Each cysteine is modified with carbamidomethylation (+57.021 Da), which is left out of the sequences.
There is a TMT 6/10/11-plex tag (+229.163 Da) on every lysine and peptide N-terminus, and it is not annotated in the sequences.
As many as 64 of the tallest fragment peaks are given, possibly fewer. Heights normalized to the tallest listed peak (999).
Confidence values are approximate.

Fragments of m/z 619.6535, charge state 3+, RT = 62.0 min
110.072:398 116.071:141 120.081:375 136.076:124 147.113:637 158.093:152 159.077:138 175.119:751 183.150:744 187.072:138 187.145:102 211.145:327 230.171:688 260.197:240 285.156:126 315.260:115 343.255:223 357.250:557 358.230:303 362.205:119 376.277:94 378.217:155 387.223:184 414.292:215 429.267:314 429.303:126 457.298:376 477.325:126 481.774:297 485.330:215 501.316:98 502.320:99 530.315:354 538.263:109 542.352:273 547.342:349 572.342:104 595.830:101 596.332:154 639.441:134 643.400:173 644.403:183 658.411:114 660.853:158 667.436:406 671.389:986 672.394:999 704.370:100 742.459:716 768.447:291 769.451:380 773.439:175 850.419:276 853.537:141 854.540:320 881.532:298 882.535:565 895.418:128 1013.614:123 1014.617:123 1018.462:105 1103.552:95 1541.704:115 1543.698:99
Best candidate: KMEDVEESFQ(+0.98)R
Probability correct: 50%
Other contenders: nothing close
Precursor neutral mass: 1855.939 Da
Marked peaks: 120.08 [imm F]; 158.09 [y1-NH3]; 175.12 [y1]; 230.17 [intact tag]; 481.77 [b4++]; 538.26 [y4]; 595.83 [b6++]; 895.42 [y7]

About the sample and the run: Taxonomy: Drosophila melanogaster. Experimental condition: extract: iPOND streptavidin pull-down of EdU-labelled nascent chromatin; multiplexed conditions: EdU pulse and thymidine chase replicates. Proteins were digested with trypsin. Fragmentation by HCD.